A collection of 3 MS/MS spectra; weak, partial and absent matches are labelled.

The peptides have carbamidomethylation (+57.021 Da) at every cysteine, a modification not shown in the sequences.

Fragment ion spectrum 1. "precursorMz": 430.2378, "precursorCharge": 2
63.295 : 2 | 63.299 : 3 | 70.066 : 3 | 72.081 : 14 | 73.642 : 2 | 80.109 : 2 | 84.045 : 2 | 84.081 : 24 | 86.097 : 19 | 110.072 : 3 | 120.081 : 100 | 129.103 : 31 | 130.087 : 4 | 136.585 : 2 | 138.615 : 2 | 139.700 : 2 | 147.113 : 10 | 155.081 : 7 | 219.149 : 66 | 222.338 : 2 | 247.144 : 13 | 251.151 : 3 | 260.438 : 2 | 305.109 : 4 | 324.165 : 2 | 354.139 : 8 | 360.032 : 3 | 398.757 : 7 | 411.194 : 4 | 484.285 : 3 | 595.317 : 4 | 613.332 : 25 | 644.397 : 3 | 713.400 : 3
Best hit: FVESHLK
Assignment confidence: 0.80
Other candidates: none of these 0.20
Fragment matches: immonium V at 72.081, immonium E-18 at 84.045, immonium K-17 at 84.081, immonium L/I at 86.097, immonium H at 110.072, immonium F at 120.081, y1-18 at 129.103, y1-17 at 130.087, y1 at 147.113, a2 at 219.149, b2 at 247.144, int(HL) at 251.151, int(ESH) at 354.139, y4 at 484.285, y5-18 at 595.317, y5 at 613.332

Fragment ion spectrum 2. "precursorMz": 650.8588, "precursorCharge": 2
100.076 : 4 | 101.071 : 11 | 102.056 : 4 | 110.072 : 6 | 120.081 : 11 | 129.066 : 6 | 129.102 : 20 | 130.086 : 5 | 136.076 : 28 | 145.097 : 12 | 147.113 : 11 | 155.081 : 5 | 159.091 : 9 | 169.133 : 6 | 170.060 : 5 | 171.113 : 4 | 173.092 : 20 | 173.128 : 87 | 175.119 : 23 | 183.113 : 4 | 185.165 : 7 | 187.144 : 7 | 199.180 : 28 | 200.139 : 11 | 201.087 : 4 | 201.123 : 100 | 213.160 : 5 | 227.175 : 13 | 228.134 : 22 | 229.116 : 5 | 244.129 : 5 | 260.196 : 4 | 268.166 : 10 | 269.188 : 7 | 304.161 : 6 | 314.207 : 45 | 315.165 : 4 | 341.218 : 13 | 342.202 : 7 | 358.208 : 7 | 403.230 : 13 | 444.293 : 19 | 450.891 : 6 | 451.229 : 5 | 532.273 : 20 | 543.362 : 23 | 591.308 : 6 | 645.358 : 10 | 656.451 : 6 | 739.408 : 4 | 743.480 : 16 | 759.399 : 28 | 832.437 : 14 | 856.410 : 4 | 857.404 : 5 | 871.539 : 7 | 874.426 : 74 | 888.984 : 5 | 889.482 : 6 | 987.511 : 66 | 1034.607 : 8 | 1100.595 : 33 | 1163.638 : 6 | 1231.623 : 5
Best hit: SLLLDNLEVER
Assignment confidence: 0.99
Other candidates: nothing close
Fragment matches: immonium E at 102.056, a2 at 173.128, y1 at 175.119, b2-18 at 183.113, int(LL-28) at 199.180, int(NL-28) at 200.139, b2 at 201.123, int(LL) at 227.175, int(NL) at 228.134, int(LD) at 229.116, y2 at 304.161, b3 at 314.207, int(LLD) at 342.202, y3 at 403.230, y4 at 532.273, y5 at 645.358, y6 at 759.399, y7-18 at 856.410, y7-17 at 857.404, y7 at 874.426, y8 at 987.511, y9 at 1100.595
Probable second peptide in the scan: ATLGEADKEYQSIVGLVR [z=3] - b2 at 173.092, y4 at 444.293, y5 at 543.362, y7 at 743.480, y8 at 871.539, y10 at 1163.638

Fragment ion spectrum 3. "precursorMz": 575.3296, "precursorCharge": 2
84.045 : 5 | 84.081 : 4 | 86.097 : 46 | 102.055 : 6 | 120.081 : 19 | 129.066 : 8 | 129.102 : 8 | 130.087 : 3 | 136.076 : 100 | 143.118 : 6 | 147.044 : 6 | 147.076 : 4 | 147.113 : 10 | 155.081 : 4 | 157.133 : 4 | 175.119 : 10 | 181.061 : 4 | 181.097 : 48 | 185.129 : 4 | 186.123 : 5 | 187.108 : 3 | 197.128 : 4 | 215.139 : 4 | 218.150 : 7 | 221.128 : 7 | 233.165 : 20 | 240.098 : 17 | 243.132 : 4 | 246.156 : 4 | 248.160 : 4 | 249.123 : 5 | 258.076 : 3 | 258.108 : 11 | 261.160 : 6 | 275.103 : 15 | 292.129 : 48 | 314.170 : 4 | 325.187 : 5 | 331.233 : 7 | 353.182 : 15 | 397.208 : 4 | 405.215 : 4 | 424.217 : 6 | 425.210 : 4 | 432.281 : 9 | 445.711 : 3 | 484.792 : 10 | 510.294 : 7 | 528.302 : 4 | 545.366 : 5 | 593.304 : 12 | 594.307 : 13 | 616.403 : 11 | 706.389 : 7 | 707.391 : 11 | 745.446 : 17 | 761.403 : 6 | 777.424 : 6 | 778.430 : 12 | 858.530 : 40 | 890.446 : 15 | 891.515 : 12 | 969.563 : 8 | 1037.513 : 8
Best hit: YQLEALTLAK
Assignment confidence: 0.99
Other candidates: nothing close
Fragment matches: immonium E-18 at 84.045, immonium K-17 at 84.081, immonium L/I at 86.097, immonium E at 102.055, y1-18 at 129.102, y1-17 at 130.087, immonium Y at 136.076, y1 at 147.113, int(AL-28) at 157.133, int(AL) at 185.129, int(LT-18) at 197.128, int(LT) at 215.139, y2 at 218.150, int(LE) at 243.132, b2-17 at 275.103, b2 at 292.129, int(LEA) at 314.170, y3 at 331.233, b3 at 405.215, y4 at 432.281, y9-18^2+ at 484.792, y5 at 545.366, y6 at 616.403, y7 at 745.446, y8 at 858.530, y9-17 at 969.563

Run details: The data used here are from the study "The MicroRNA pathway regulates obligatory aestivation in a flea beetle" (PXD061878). The specimen is from Psylliodes chrysocephalus. The proteins were cleaved with trypsin. Acquired on Q Exactive with HCD.